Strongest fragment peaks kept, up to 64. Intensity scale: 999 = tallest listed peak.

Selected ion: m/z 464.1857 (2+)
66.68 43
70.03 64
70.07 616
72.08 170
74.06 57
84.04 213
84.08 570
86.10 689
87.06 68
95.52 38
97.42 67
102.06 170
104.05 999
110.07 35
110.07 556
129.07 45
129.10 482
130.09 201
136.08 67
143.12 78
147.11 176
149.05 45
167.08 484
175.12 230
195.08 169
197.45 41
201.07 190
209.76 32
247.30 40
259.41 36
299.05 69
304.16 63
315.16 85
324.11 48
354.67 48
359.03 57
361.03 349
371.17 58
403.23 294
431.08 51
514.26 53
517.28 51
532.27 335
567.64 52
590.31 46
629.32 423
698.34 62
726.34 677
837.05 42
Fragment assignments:
70.07 → imm P
72.08 → imm V
84.04 → imm E-H2O
102.06 → imm E
104.05 → imm M
175.12 → y1+
201.07 → b2-H3PO4+
299.05 → b2+
304.16 → y2+
315.16 → y5++
403.23 → y3+
514.26 → y4-H2O+
532.27 → y4+
629.32 → y5+
698.34 → y6-H3PO4+
Assignment: MS[Phospho]PEVER - near certain
Modifications: phosphorylation on S2; Elemental formula: C34H59N10O16PS; Monoisotopic mass: 926.3569 Da; Bonds covered: 5 of 6

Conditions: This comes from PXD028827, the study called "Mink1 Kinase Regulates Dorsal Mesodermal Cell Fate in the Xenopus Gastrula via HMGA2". Source organism: Xenopus tropicalis. Sample conditions: material: whole embryo lysate, soluble fraction; genotype: wild type; treatment: uninjected control; time: stage 10. Measurements were performed with LTQ Orbitrap Elite as the instrument.